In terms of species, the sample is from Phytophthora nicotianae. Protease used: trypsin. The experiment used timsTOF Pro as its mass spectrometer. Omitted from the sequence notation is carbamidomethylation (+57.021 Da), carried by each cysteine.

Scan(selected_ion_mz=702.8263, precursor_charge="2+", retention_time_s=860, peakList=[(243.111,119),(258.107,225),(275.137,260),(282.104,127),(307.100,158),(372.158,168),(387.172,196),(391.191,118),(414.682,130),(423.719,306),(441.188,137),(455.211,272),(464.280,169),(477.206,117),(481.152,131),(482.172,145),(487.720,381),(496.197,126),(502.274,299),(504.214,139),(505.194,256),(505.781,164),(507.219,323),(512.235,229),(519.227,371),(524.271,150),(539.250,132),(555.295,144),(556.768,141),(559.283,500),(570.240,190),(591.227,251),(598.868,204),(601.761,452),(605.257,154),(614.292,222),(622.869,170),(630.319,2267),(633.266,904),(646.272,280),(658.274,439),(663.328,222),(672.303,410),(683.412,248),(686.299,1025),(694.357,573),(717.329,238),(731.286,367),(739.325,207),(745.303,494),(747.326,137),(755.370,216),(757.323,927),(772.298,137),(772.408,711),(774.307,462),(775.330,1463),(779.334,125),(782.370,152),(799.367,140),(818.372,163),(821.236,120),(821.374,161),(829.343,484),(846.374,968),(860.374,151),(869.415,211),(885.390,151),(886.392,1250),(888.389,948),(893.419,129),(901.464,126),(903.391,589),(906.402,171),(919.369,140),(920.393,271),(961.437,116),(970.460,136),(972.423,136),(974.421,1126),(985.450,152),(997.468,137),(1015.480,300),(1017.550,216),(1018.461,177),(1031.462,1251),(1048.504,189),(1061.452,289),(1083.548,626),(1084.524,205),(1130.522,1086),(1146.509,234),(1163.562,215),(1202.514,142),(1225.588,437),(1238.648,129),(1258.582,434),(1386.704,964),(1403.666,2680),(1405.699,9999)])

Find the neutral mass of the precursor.
Evaluating 2 × (m/z − 1.00728) gives 1403.638 Da.

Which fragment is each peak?
| m/z | ion |
|---|---|
| 275.14 | y2 |
| 502.27 | y5 |
| 559.28 | y6 |
| 630.32 | y7 |
| 772.41 | y9 |
| 1015.48 | y11 |
| 505.19 | b4 |
| 633.27 | b5 |
| 775.33 | b7 |
| 846.37 | b8 |
| 903.39 | b9 |
| 974.42 | b10 |
| 1031.46 | b11 |
| 1130.52 | b12 |
| 1258.58 | b13 |
| 258.11 | y2-NH3 |
| 755.37 | y9-NH3 |
| 997.47 | y11-H2O |
| 372.16 | b3-H2O |
| 757.32 | b7-H2O |
| 782.37 | b8-CH4SO |
| 829.34 | b8-NH3 |
| 885.39 | b9-H2O |
| 477.21 | a4 |
| 818.37 | a8 |
| 504.21 | int IM[Oxidation]DQ |

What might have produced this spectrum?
{"EIM[Oxidation]DQAAAGAGVQQ": "99%"}

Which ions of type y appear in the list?
y2, y5, y6, y7, y9 and y11.

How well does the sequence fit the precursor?
Computed m/z 702.8248, giving +2.1 ppm error.

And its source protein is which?
Mitochondrial import inner membrane translocase subunit (AM587_10005682, W2M6H5), residues 90 to 103.

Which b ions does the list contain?
b4, b5, b7, b8, b9, b10, b11, b12 and b13.